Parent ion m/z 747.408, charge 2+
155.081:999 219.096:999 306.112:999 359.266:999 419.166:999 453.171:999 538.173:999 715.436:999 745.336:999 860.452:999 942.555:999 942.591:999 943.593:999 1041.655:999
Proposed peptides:
* M[Oxidation]ASFVGAVAVADLVK (0.90)
Monoisotopic mass: 1492.7960 Da; Share of listed intensity explained: 36%; Bond coverage: 4 of 14; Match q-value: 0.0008; Protein's organism: Chlamydomonas reinhardtii
Identified fragments:
155.081	b2-CH4SO+
306.112	b3+
359.266	y3+
715.436	y7+
942.555	y10+

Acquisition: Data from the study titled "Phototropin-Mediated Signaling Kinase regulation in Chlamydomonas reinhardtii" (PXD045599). The sample was prepared from Chlamydomonas reinhardtii. Protease: trypsin. Spectra from TripleTOF 5600.